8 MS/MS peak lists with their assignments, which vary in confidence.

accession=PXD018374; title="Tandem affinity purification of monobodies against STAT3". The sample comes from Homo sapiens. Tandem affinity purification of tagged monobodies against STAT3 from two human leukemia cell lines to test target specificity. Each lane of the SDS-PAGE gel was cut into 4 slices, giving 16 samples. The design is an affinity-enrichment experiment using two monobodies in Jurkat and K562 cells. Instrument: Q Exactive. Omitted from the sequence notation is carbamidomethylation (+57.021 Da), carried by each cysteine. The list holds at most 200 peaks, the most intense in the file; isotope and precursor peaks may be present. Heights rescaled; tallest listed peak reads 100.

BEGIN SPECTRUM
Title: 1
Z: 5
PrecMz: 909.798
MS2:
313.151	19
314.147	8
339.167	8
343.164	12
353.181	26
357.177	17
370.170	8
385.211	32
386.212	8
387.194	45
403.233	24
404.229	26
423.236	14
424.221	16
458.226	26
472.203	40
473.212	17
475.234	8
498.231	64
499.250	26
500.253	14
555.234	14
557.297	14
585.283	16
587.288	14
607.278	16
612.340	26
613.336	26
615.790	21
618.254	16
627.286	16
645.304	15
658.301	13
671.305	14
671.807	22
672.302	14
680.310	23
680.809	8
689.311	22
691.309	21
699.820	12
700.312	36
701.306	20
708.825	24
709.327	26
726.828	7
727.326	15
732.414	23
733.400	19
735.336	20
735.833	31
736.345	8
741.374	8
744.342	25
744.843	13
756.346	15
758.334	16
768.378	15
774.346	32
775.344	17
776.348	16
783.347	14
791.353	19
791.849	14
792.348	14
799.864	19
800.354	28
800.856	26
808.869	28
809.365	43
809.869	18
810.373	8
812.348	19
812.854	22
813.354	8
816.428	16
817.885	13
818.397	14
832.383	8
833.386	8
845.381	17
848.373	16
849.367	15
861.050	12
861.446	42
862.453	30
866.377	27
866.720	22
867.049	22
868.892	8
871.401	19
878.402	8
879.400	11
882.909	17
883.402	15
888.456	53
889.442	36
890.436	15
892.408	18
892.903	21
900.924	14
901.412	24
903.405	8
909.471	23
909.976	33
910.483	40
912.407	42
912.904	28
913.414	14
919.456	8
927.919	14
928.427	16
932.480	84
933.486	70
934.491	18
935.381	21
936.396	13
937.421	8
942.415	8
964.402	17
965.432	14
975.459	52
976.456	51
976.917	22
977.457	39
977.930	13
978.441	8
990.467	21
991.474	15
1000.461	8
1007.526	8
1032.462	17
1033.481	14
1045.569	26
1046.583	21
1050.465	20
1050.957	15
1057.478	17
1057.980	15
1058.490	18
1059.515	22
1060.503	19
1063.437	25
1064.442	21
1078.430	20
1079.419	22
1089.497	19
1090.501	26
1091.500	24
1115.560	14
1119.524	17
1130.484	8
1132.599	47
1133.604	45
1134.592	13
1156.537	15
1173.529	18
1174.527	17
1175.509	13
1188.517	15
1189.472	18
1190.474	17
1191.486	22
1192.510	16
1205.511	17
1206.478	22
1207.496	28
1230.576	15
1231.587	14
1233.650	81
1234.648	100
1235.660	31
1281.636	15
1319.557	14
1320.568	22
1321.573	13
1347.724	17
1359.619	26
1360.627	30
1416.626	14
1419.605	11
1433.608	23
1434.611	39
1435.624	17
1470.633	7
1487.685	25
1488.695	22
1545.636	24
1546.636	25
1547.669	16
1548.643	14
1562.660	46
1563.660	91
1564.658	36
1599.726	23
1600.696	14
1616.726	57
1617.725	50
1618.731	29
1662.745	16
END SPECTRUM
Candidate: unassigned
Neutral mass: 4543.954 Da

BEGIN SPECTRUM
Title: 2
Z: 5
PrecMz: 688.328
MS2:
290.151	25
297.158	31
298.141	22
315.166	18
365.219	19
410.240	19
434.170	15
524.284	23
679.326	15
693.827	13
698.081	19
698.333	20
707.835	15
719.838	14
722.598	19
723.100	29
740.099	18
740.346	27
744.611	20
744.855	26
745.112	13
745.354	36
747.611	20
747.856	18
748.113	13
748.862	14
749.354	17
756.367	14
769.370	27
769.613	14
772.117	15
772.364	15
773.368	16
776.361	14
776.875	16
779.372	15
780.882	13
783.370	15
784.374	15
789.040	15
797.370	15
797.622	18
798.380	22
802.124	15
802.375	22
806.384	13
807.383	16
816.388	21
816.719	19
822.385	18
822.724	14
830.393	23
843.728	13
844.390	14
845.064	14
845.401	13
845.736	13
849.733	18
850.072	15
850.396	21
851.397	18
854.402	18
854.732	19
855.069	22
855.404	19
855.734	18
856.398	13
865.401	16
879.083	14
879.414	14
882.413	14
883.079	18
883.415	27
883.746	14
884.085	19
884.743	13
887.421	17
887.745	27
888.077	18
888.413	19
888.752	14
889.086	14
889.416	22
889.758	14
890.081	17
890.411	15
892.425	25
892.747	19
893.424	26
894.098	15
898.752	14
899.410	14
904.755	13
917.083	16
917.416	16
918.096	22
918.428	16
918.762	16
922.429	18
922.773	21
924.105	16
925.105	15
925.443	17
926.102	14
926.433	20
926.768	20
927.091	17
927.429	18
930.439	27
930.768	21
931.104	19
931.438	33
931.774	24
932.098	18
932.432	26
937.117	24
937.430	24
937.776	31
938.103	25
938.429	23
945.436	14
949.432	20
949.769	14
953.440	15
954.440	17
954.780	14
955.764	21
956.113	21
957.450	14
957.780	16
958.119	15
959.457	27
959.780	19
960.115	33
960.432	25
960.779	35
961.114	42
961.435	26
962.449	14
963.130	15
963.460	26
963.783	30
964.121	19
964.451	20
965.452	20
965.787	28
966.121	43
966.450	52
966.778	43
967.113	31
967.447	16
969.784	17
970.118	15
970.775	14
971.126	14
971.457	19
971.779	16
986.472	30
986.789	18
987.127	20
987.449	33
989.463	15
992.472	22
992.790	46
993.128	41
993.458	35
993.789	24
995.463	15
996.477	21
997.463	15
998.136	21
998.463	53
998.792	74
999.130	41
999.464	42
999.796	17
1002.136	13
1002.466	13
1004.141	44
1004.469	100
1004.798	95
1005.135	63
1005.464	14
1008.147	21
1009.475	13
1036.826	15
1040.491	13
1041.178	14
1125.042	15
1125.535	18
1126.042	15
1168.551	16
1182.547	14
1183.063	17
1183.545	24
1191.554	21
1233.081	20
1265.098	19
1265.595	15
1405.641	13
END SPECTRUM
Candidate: unidentified
Neutral mass: 3436.604 Da

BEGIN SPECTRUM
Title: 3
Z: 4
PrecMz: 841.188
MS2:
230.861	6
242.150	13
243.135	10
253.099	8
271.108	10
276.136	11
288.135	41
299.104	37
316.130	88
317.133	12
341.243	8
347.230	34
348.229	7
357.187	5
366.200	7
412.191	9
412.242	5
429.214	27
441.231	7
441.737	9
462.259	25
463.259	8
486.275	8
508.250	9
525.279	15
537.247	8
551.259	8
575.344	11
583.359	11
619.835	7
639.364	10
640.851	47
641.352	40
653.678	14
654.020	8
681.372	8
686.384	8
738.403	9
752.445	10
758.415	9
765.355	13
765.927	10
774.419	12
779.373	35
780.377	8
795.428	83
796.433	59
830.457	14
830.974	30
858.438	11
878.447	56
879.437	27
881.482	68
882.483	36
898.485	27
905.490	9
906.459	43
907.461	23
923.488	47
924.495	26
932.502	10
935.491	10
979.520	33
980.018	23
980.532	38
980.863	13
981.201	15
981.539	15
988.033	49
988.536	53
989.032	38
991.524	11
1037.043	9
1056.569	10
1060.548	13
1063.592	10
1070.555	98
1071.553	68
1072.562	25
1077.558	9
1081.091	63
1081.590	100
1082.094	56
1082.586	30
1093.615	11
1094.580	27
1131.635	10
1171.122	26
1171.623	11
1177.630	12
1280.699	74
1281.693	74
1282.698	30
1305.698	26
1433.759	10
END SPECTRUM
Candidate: no reliable match
Neutral mass: 3360.723 Da

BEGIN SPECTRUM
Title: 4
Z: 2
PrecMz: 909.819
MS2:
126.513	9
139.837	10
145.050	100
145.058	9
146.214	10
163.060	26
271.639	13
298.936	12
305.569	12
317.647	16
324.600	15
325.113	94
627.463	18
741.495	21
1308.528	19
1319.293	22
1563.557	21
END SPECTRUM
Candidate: no confident match
Neutral mass: 1817.623 Da

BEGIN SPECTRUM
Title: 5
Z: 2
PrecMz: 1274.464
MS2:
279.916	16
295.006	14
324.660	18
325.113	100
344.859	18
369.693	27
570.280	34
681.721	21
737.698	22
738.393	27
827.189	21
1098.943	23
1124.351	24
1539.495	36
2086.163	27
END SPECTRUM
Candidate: no peptide assigned
Neutral mass: 2546.913 Da

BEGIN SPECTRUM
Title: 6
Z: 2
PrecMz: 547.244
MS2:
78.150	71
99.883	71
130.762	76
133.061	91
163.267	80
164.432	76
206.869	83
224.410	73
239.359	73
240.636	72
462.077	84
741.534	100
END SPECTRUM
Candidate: not identified
Neutral mass: 1092.473 Da

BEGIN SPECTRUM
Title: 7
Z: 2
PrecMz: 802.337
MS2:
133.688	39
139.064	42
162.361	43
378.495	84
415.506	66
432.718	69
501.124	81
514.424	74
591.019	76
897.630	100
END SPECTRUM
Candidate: unknown
Neutral mass: 1602.659 Da

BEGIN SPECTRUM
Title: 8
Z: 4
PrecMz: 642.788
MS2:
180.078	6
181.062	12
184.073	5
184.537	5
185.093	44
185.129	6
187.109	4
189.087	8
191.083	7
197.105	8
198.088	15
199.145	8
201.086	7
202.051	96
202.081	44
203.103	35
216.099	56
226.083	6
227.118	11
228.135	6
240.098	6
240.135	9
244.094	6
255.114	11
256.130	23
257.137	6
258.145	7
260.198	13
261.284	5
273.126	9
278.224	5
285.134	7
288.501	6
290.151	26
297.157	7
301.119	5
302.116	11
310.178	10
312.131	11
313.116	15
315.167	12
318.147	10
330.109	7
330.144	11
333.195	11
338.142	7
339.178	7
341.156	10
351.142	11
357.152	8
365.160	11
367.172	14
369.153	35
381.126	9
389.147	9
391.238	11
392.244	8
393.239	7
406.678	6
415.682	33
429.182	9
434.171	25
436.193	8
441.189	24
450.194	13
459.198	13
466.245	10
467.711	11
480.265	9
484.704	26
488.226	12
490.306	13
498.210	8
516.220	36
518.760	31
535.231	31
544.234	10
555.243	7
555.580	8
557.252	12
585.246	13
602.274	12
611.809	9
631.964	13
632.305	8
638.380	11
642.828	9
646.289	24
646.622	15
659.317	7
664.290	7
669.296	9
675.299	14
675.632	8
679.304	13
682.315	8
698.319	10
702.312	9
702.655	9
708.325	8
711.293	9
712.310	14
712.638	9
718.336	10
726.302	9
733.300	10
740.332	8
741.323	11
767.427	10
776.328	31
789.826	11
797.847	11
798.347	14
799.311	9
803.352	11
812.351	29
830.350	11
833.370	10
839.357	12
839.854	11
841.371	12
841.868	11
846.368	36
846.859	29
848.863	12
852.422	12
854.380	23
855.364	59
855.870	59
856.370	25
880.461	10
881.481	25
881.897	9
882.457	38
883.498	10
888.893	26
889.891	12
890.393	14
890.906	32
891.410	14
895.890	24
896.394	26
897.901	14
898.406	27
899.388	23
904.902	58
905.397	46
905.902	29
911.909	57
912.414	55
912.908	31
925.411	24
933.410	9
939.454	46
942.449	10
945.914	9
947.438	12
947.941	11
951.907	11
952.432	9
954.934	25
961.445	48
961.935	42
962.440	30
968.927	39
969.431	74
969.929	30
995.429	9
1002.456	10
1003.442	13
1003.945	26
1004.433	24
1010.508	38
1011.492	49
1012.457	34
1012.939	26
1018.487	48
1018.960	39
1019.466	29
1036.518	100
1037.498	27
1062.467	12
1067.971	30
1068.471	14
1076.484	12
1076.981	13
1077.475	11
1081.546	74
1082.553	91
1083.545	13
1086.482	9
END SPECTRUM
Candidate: no peptide assigned
Neutral mass: 2567.123 Da